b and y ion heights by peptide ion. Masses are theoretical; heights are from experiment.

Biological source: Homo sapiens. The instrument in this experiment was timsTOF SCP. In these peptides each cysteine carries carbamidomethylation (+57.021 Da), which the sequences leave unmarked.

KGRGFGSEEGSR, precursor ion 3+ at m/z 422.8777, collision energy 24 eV
[319.172,100] y3
[410.209,63] b8²⁺
[448.215,50] y4
[569.765,39] y11²⁺
[577.258,61] y5
[603.336,45] b6
[664.290,35] y6
[690.368,9] b7
[721.311,44] y7
[819.411,44] b8

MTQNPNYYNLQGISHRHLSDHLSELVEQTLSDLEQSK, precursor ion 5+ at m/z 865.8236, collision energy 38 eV
[233.095,33] b2
[246.127,63] y4²⁺
[361.154,100] b3
[362.203,54] y3
[460.240,25] y8²⁺
[475.197,67] b4
[491.246,46] y4
[572.250,11] b5
[604.330,69] y5
[686.293,18] b6
[719.357,45] y6
[806.389,92] y7
[849.356,39] b7
[919.473,37] y8
[978.500,62] y17²⁺
[1020.521,19] y9
[1084.526,24] b18²⁺
[1148.579,18] y10

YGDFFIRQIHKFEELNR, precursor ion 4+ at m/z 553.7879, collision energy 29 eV
[330.669,100] y5²⁺
[531.289,50] y4
[536.780,69] y8²⁺
[593.322,74] y9²⁺
[660.331,39] y5
[807.400,36] y6
[935.495,40] y7

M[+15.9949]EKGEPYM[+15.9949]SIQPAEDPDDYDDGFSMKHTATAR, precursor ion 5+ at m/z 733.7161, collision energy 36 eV
[328.677,57] y6²⁺
[344.652,47] b6²⁺
[347.204,30] y3
[405.180,39] b3
[418.241,48] y4
[426.184,100] b7²⁺
[499.702,54] b8²⁺
[501.761,87] y9²⁺
[519.289,43] y5
[543.218,36] b9²⁺
[591.244,85] b5
[603.806,47] y11²⁺
[656.347,8] y6
[661.320,58] y12²⁺
[688.297,86] b6
[718.833,27] y13²⁺
[784.442,52] y7
[851.360,46] b7
[915.392,26] y16²⁺
[915.483,23] y8
[963.918,30] y17²⁺
[1021.431,64] y18²⁺
[1085.428,43] b9

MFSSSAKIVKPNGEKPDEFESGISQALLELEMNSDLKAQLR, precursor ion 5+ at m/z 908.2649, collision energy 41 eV
[279.116,43] b2
[366.148,10] b3
[416.262,48] y3
[465.772,90] y8²⁺
[487.299,68] y4
[588.314,62] y10²⁺
[588.826,32] b11²⁺
[615.394,45] y5
[652.835,91] y11²⁺
[674.358,40] b13²⁺
[709.377,76] y12²⁺
[728.478,62] y6
[739.344,54] b7
[773.898,24] y13²⁺
[830.440,55] y14²⁺
[851.453,100] b16²⁺
[852.428,51] b8
[908.967,70] b17²⁺
[922.501,76] y16²⁺
[930.537,51] y8
[951.497,24] b9
[1030.046,61] y18²⁺
[1044.580,27] y9
[1047.022,48] b19²⁺
[1079.592,33] b10

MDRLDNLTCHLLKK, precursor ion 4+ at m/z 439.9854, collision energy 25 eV
[388.292,62] y3
[403.176,59] b3
[450.260,100] y7²⁺
[501.376,78] y4
[631.287,11] b5
[638.435,59] y5
[745.330,44] b6
[798.465,49] y6
[858.414,71] b7

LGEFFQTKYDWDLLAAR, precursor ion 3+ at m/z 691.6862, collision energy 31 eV
[246.156,29] y2
[272.184,84] y5²⁺
[300.155,28] b3
[317.193,100] y3
[422.737,31] y7²⁺
[430.277,61] y4
[447.224,12] b4
[543.361,44] y5
[594.292,32] b5
[615.295,23] b10²⁺
[658.388,28] y6
[676.354,21] y11²⁺
[722.351,17] b6
[740.383,36] y12²⁺
[765.849,35] b12²⁺
[813.917,41] y13²⁺
[823.398,28] b7
[844.468,37] y7
[887.452,13] y14²⁺
[914.451,35] b15²⁺
[951.973,35] y15²⁺
[959.495,25] y8
[980.484,36] y16²⁺
[1122.558,23] y9

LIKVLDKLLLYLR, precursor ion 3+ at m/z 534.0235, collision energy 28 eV
[288.203,28] y2
[355.270,38] b3
[451.266,23] y3
[454.339,5] b4
[459.810,35] y7²⁺
[462.318,37] b8²⁺
[518.860,6] b9²⁺
[564.350,100] y4
[567.423,23] b5
[573.866,25] y9²⁺
[623.400,36] y10²⁺
[677.434,45] y5
[682.450,19] b6
[687.448,27] y11²⁺
[790.519,33] y6
[810.545,13] b7
[918.614,35] y7
[923.629,10] b8
[1033.641,20] y8

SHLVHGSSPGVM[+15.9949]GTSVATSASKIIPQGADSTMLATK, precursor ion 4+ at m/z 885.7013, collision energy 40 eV
[319.198,37] y3
[432.282,87] y4
[437.251,100] b4
[480.238,26] b10²⁺
[529.773,87] b11²⁺
[563.322,25] y5
[603.290,79] b12²⁺
[610.303,45] y12²⁺
[631.801,46] b13²⁺
[682.325,86] b14²⁺
[718.363,41] b7
[805.395,30] b8
[937.466,52] y9
[996.028,35] y20²⁺
[1058.538,8] b11

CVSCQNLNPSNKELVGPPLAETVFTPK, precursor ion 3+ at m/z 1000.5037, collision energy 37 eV
[244.166,56] y2
[347.138,54] b3
[492.282,56] y4
[551.811,48] y10²⁺
[600.337,77] y11²⁺
[628.848,46] y12²⁺
[635.228,46] b5
[678.382,65] y13²⁺
[692.398,23] y6
[701.814,61] b12²⁺
[749.271,48] b6
[766.335,61] b13²⁺
[821.440,100] y7
[872.411,78] b15²⁺
[892.477,29] y8
[1054.517,42] b19²⁺
[1256.688,9] y12

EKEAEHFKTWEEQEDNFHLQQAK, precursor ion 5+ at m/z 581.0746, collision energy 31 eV
[218.150,51] y2
[346.208,33] y3
[387.187,69] b3
[474.267,75] y4
[500.248,36] b8²⁺
[550.772,25] b9²⁺
[550.778,80] y9²⁺
[587.351,89] y5
[615.299,50] y10²⁺
[679.328,42] y11²⁺
[724.326,27] b6
[724.410,53] y6
[772.854,36] b12²⁺
[808.371,87] y13²⁺
[836.884,7] b13²⁺
[871.394,100] b7
[999.489,24] b8

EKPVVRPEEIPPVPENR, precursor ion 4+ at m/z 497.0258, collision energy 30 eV
[258.145,24] b2
[289.162,17] y2
[355.198,19] b3
[355.221,35] b6²⁺
[404.719,30] y7²⁺
[418.204,40] y3
[454.266,8] b4
[515.257,100] y4
[532.790,27] b9²⁺
[589.332,46] b10²⁺
[614.326,34] y5
[711.378,40] y6
[784.446,16] b14²⁺
[808.431,23] y7
[921.515,8] y8
[935.531,17] b8
[1064.573,13] b9